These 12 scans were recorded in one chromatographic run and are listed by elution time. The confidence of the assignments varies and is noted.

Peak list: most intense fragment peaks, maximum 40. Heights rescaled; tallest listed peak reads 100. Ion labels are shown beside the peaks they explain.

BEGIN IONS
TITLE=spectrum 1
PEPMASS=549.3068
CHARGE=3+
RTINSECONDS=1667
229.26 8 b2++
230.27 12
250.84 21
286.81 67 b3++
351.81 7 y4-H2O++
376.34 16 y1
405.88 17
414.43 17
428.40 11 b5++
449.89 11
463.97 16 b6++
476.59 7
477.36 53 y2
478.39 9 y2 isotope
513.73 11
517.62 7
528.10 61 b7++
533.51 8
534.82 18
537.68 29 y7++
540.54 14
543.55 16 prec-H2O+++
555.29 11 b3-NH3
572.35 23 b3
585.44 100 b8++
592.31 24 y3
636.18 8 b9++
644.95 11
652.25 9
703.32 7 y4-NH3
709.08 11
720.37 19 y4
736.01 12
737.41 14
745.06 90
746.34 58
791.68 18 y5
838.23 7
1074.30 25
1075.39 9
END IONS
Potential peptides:
- [TMT6plex]-ARDPWAQDTK[TMT6plex]: 0.99

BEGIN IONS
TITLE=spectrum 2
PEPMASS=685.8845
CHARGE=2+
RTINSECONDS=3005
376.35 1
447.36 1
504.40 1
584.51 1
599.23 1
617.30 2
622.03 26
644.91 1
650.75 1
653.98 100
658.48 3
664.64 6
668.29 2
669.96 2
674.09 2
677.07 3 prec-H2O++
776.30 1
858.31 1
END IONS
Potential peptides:
- [TMT6plex]-M[Oxidation]MM[Oxidation]VLGAK[TMT6plex]: 0.40
- [TMT6plex]-M[Oxidation]M[Oxidation]MVLGAK[TMT6plex]: 0.30
- [TMT6plex]-MM[Oxidation]M[Oxidation]VLGAK[TMT6plex]: 0.20

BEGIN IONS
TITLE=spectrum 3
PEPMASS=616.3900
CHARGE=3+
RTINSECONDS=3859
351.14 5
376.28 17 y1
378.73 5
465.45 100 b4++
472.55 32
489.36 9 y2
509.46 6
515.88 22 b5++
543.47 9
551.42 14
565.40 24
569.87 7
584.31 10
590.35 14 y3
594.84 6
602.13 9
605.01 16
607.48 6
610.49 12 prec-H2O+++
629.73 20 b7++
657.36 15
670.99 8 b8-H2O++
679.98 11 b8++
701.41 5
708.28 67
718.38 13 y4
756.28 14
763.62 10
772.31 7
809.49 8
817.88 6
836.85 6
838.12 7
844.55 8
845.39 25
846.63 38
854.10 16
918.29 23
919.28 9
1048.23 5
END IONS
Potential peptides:
- [TMT6plex]-NK[TMT6plex]LDTVQTLK[TMT6plex]: 0.99

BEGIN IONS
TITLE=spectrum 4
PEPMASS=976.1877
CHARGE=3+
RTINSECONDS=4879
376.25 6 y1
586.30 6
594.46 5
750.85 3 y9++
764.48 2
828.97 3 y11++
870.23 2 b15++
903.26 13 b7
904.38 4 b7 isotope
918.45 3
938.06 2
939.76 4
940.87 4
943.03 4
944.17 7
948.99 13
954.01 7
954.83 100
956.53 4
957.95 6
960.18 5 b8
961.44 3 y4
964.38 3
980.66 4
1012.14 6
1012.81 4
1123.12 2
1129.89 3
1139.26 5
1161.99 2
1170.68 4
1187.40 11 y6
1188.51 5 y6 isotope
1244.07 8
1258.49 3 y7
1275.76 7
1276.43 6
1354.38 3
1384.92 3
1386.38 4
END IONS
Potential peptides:
- [TMT6plex]-GALDTTDGYM[Oxidation]GVNQAPEK[TMT6plex]LDK[TMT6plex]: 0.99

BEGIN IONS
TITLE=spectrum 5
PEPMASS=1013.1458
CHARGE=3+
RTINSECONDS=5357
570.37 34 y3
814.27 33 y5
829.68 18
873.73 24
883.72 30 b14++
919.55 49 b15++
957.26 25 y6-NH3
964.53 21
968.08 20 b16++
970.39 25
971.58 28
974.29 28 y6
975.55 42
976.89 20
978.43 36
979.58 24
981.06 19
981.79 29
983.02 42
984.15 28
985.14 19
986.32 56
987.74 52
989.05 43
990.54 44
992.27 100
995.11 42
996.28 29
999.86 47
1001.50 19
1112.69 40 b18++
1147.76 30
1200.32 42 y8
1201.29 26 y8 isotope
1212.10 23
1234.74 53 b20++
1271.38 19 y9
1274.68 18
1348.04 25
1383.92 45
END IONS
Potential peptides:
- [TMT6plex]-GSC[Carbamidomethyl]SEPVSFTTHSC[Carbamidomethyl]APEC[Carbamidomethyl]PFPPK[TMT6plex]: 0.90

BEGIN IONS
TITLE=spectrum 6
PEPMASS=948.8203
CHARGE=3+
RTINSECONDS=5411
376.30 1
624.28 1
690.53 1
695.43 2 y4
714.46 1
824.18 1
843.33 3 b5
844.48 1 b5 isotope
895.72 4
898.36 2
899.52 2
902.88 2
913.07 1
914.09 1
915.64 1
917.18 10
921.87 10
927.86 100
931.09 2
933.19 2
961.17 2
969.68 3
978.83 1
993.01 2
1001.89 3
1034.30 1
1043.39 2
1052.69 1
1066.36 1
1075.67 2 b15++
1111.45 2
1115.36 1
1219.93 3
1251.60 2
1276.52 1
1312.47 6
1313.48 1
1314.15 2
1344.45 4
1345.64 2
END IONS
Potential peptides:
- [TMT6plex]-INQEEQRPVQMM[Oxidation]YQEATFK[TMT6plex]: 0.50
- [TMT6plex]-INQEEQRPVQM[Oxidation]MYQEATFK[TMT6plex]: 0.40

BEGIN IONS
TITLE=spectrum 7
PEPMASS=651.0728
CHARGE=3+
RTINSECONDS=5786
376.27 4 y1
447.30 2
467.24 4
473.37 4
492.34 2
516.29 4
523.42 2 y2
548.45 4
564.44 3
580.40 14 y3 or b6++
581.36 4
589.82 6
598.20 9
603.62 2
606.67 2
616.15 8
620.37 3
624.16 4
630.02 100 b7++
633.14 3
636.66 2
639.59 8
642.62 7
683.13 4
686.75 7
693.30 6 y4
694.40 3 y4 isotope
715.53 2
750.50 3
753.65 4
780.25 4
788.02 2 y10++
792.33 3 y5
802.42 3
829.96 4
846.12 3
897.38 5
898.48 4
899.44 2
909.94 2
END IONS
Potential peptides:
- [TMT6plex]-M[Oxidation]K[TMT6plex]PNTLVLGFK[TMT6plex]: 0.99

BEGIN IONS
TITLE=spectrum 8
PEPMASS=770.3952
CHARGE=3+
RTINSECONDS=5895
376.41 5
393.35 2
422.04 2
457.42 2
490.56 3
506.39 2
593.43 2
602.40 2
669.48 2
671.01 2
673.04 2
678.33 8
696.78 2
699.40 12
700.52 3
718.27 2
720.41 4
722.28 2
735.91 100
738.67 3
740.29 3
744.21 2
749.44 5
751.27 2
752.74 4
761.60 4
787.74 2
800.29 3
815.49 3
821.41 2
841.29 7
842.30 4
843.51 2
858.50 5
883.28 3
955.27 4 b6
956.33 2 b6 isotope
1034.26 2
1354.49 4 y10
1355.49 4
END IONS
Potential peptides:
- [TMT6plex]-LNPQC[Carbamidomethyl]IPYTLQNHYYR: 0.90

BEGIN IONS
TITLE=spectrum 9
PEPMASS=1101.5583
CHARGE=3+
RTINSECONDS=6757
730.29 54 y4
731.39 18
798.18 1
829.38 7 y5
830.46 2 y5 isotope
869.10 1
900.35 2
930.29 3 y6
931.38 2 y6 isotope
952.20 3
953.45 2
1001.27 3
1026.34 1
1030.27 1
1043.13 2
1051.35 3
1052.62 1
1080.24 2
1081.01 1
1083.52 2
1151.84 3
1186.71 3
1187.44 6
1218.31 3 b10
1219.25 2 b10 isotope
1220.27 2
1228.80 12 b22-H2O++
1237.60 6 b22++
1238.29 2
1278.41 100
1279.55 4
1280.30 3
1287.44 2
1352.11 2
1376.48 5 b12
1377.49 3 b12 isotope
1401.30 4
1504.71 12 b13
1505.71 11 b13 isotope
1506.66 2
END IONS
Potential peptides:
- [TMT6plex]-IGTETTEGAESAQPEAEELEATVPQEK[TMT6plex]: 0.90

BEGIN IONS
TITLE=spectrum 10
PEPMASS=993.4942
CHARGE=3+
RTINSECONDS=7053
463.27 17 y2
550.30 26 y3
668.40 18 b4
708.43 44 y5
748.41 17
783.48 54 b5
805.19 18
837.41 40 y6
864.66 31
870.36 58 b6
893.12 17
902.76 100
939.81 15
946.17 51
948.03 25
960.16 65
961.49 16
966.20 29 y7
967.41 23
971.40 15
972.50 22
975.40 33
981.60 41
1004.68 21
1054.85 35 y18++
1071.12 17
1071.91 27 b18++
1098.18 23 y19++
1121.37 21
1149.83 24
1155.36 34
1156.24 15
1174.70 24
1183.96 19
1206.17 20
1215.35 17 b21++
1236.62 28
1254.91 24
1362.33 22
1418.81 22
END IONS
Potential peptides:
- [TMT6plex]-ILLVDSPGMGNADDEQQEEGTSSK[TMT6plex]: 0.90

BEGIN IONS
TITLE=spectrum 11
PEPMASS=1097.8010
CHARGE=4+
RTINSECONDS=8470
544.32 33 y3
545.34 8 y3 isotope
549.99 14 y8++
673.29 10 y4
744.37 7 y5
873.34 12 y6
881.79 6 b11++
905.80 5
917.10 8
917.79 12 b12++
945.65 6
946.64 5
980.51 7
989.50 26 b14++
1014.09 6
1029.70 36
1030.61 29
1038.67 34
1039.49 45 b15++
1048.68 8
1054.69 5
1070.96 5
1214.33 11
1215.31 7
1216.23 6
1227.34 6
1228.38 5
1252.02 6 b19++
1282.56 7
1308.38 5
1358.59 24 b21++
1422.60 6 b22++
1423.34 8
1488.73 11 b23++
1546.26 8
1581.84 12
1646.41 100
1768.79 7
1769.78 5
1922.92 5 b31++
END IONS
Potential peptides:
- [TMT6plex]-TEEQK[TMT6plex]TEVEETAGSVPAEELVEMDAEPQEAEPAK[TMT6plex]: 0.90

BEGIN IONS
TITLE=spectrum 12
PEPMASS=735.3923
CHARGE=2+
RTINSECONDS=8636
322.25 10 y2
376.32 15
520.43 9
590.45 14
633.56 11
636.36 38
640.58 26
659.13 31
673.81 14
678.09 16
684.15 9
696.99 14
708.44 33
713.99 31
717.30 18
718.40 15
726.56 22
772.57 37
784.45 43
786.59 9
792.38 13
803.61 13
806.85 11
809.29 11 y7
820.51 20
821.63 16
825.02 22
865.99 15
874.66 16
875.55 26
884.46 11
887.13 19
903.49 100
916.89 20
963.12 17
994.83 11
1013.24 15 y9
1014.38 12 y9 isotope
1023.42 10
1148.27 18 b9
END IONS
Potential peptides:
- [TMT6plex]-NLGFGMGIEFR: 0.90

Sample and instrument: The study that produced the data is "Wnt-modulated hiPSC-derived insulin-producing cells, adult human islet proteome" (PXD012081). Sample origin: Homo sapiens. Sample conditions: run type: fraction series; material: hiPSC-derived pancreatic endocrine cells and adult pancreatic islets (mixed in TMT pool); extract: basic pH reversed-phase peptide fraction. The protease here was trypsin. Acquisition: CID on Orbitrap Fusion. Low-resolution MS/MS; allow 0.5 m/z on fragment masses.